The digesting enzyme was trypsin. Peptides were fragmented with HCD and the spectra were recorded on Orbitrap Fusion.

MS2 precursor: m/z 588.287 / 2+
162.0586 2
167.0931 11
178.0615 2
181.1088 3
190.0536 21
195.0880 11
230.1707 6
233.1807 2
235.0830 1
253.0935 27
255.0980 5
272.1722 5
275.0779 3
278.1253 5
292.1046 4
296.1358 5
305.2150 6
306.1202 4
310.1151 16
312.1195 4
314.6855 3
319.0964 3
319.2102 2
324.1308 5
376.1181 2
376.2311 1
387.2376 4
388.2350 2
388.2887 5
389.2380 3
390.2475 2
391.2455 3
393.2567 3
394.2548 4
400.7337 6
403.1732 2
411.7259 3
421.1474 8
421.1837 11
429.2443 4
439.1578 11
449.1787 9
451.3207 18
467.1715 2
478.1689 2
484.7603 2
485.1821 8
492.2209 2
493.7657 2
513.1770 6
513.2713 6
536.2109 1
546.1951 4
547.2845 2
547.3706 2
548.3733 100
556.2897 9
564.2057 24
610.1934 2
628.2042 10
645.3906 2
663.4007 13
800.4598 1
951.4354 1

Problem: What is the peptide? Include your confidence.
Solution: (ac)-M(ox)EGHDPK(tmtpro)
ID confidence: 99%

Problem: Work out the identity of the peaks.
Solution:
- y1, 451.3207
- y2, 548.3733
- y3, 663.4007
- y4, 800.4598
- y4++, 400.7337
- y5++, 429.2443
- y6++, 493.7657
- b1, 190.0536
- b2, 319.0964
- b3, 376.1181
- b4, 513.1770
- b5, 628.2042
- y3-H2O, 645.3906
- y6-H2O++, 484.7603
- b2-CH4SO, 255.0980
- b3-CH4SO, 312.1195
- b4-CH4SO, 449.1787
- b5-CH4SO, 564.2057
- b5-H2O, 610.1934
- a1, 162.0586
- a4, 485.1821
- p-CH4SO++, 556.2897
- int GH-CO, 167.0931
- int GH, 195.0880
- int HD, 253.0935
- int EGH-H2O, 306.1202
- int GHD, 310.1151
- int EGH, 324.1308
- int EGHD, 439.1578
- intact tag, 305.2150

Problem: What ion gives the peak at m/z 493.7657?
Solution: m/z 493.7657 is y6++: the last 6 residues (EGHDPK), charge 2+.

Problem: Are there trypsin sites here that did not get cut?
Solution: None present.